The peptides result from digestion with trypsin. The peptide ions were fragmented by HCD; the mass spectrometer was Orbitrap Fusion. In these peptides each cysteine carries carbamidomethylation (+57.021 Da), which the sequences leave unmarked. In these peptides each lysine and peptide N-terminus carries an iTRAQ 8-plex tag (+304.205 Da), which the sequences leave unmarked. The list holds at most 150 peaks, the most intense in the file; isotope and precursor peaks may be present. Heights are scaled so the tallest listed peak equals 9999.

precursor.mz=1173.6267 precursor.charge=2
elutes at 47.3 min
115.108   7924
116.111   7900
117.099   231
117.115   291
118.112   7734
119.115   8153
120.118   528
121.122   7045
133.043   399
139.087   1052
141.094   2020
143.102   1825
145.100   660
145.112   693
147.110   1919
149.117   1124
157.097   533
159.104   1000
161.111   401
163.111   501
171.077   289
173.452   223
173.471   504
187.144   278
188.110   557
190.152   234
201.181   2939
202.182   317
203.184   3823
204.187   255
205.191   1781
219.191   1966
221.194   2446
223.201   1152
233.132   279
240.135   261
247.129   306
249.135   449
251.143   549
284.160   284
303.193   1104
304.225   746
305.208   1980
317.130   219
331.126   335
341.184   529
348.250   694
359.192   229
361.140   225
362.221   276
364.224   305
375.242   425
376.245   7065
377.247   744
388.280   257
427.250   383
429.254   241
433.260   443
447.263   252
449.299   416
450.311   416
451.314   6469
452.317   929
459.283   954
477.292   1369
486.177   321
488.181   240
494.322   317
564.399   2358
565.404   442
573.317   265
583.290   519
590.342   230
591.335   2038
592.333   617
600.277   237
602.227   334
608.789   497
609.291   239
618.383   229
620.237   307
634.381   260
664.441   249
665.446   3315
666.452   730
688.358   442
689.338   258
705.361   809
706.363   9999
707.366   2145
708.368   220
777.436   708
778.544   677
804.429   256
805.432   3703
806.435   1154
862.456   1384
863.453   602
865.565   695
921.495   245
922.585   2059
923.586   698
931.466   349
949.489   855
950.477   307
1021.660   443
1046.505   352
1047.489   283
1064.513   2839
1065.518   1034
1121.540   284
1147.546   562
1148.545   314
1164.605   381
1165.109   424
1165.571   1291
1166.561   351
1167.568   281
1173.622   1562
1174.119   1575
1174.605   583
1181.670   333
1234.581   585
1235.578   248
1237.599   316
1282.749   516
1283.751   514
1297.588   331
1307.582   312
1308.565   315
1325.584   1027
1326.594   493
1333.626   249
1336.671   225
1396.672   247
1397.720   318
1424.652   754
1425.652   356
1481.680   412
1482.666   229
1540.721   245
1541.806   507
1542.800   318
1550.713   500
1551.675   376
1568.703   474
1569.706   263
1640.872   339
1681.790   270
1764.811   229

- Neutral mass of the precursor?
  Mass (neutral) 2345.239 Da, computed as (m/z − 1.00728) × 2.

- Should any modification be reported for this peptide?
  The answer is no.

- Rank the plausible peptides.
    ATNDVGSDTCVGSITLK [99%]

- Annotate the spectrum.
  tag reporter (115.108); tag reporter (116.111); tag reporter (117.115); tag reporter (118.112); tag reporter (119.115); tag reporter (120.118); tag reporter (121.122); imm C(cam) (133.043); internal VG (157.097); a1 (348.250); internal GSIT (359.192); b1 (376.245); b1 M+1 (377.247); a2 (449.299); y1 (451.314); y1 M+1 (452.317); b2-18 (459.283); b2 (477.292); y2 (564.399); y2 M+1 (565.404); b3-18 (573.317); b3 (591.335); b3 M+1 (592.333); y3 (665.446); y3 M+1 (666.452); b4-18 (688.358); b4-17 (689.338); b4 (706.363); b4 M+1 (707.366); b4 M+2 (708.368); a5 (777.436); y4 (778.544); b5 (805.432); b5 M+1 (806.435); b6 (862.456); b6 M+1 (863.453); y5 (865.565); a7 (921.495); y6 (922.585); y6 M+1 (923.586); b7-18 (931.466); b7 (949.489); y7 (1021.660); b8-18 (1046.505); b8-17 (1047.489); b8 (1064.513); b8 M+1 (1065.518); b9-18 (1147.546); b9-18 M+1 (1148.545); precursor-18^2+ (1164.605); precursor-18^2+ M+1 (1165.109); b9 (1165.571); precursor^2+ (1173.622); precursor^2+ M+1 (1174.119); y8 (1181.670); y9 (1282.749); y9 M+1 (1283.751); a10 (1297.588); b10-18 (1307.582); b10-17 (1308.565); b10 (1325.584); b10 M+1 (1326.594); b11 (1424.652); b11 M+1 (1425.652); b12 (1481.680); a13 (1540.721); y12 (1541.806); y12 M+1 (1542.800); b13-18 (1550.713); b13-17 (1551.675); b13 (1568.703); b13 M+1 (1569.706); y13 (1640.872); b14 (1681.790); b15-18 (1764.811)

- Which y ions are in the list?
  y1, y2, y3, y4, y5, y6, y7, y8, y9, y12 and y13.

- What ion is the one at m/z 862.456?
  The ion observed at m/z 862.456 is b6. It represents the first 6 residues (ATNDVG), charge 1+.